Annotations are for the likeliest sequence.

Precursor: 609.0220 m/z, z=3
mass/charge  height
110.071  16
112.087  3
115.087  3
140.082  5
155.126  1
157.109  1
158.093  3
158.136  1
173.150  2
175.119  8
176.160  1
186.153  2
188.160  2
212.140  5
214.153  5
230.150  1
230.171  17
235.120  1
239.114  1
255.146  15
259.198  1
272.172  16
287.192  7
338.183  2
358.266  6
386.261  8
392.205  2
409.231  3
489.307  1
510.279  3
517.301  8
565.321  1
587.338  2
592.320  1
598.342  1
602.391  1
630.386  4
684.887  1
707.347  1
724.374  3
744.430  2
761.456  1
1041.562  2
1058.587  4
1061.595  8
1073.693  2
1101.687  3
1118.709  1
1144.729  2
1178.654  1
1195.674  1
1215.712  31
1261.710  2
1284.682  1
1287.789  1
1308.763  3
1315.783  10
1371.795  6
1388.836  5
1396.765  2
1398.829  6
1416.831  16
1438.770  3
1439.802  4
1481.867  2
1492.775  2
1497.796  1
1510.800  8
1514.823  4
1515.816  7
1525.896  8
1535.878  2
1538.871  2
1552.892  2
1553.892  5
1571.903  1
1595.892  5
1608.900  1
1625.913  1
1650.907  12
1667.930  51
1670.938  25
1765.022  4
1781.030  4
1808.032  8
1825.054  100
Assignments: 110.071 = imm H; 112.087 = imm R-NH3; 157.109 = y1-H2O; 158.093 = y1-NH3; 175.119 = y1; 230.171 = tag ion; 255.146 = y2-NH3; 259.198 = a1; 272.172 = y2; 287.192 = b1; 338.183 = int(VTH); 358.266 = a2; 386.261 = b2; 392.205 = y3-NH3; 409.231 = y3; 489.307 = a3; 510.279 = y4; 517.301 = b3; 587.338 = int(NK[TMT6plex]D); 592.320 = y5-NH3; 598.342 = y8++; 602.391 = a4; 630.386 = b4; 707.347 = y6-NH3; 724.374 = y6; 744.430 = b5; 1073.693 = a6; 1101.687 = b6; 1178.654 = y8-NH3; 1195.674 = y8; 1287.789 = a8; 1308.763 = y9; 1315.783 = b8; 1388.836 = a9; 1398.829 = b9-H2O; 1416.831 = b9; 1439.802 = y10; 1525.896 = a10; 1535.878 = b10-H2O; 1538.871 = y11; 1553.892 = b10; 1825.054 = p
Sequence: [TMT6plex]-GVMINK[TMT6plex]DVTHPR
Conf.: 99%
Other possibilities: -
Modifications: a TMT 6/10/11-plex tag on the N-terminus and a TMT 6/10/11-plex tag on K6
Formula: C74[13C]8H139N21[15N]2O21S
Theoretical neutral mass: 1824.0446 Da
Intensity explained: 57%
Backbone bonds with an ion: 10 of 11
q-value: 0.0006

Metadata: The sample originates from Homo sapiens. Conditions of this sample: strain: iPSC line with NKX2-1 GFP and SFTPC tdTomato reporters; material: iPSC-derived alveolar epithelial type 2 cells; genotype: doxycycline-inducible KRAS G12D in AAVS1; extract: whole proteome; tmt mix: doxycycline vs vehicle. The digest was prepared with trypsin. Spectrometer: Q Exactive HF-X. The peak lists were processed by MaxQuant, which moves fragments of known charge to their 1+ m/z.